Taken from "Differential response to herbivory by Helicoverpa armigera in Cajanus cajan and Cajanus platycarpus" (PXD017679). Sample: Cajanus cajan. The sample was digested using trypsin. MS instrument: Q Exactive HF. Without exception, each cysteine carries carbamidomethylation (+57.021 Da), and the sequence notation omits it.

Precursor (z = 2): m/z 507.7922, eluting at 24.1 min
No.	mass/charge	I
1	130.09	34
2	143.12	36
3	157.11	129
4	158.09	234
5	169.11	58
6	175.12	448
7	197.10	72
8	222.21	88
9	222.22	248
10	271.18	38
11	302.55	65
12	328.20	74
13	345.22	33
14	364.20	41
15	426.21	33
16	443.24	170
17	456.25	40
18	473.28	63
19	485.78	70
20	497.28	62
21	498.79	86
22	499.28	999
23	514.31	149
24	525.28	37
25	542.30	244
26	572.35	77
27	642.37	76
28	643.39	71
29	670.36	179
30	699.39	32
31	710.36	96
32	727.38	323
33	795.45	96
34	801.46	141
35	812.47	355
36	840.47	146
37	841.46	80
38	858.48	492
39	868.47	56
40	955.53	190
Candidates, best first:
  RGGTAVQGLR [almost certain, 99%]
Mods: none
Elemental formula: C41H75N17O13
Matched intensity: 83%
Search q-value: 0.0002
Neutral mass: 1013.570 Da
Residues the ladder does not order: G3-T4
Fragment ions: 175.12 is y1 | 345.22 is y3 | 473.28 is y4 | 572.35 is y5 | 643.39 is y6 | 801.46 is y8 | 858.48 is y9 | 443.24 is b5 | 542.30 is b6 | 670.36 is b7 | 727.38 is b8 | 364.20 is b8++ | 840.47 is b9 | 157.11 is y1-H2O | 158.09 is y1-NH3 | 271.18 is y2-NH3 | 328.20 is y3-NH3 | 456.25 is y4-NH3 | 841.46 is y9-NH3 | 197.10 is b2-NH3 | 426.21 is b5-NH3 | 525.28 is b6-NH3 | 710.36 is b8-NH3 | 514.31 is a6 | 642.37 is a7 | 699.39 is a8 | 812.47 is a9 | 498.79 is precursor-H2O++ | 499.28 is precursor-NH3++